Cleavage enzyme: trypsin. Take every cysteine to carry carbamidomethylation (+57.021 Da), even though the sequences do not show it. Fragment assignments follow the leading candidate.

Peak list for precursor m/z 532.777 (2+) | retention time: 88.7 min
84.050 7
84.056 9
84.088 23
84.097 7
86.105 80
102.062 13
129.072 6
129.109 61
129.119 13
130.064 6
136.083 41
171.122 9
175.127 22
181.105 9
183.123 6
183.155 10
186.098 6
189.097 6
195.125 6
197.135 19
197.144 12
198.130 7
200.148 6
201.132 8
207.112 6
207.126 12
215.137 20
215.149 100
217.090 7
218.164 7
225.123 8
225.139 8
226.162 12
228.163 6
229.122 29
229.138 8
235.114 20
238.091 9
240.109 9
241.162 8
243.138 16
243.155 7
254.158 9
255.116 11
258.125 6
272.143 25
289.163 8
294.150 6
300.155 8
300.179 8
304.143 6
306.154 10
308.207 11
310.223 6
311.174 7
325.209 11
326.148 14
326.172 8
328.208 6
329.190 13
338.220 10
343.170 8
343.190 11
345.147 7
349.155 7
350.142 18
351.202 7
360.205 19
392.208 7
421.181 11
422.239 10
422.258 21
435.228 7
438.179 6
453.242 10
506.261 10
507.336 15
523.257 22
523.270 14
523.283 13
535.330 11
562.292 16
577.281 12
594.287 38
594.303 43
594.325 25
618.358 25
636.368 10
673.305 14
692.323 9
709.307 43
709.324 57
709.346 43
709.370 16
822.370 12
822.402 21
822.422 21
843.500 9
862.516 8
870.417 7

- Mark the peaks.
  289.163 = y(2) +NR; 360.205 = y(3) +A; 523.257 = y(4) +Y; 594.303 = y(5) +A; 709.324 = y(6) +D; 822.402 = y(7) +I; 243.138 = b(2) +EL; 343.170 = y(3)-NH3; 577.281 = y(5)-NH3; 225.123 = b(2)-H2O; 453.242 = b(4)-H2O; 215.137 = a(2)

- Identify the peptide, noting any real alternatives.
  ELIDAYANR
Estimated probability: 99%

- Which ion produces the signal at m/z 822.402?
  m/z 822.402 = y(7); the last 7 residues (IDAYANR), charge 1+.

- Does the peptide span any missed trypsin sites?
  No missed cleavages.

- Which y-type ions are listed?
  y2, y3, y4, y5, y6 and y7.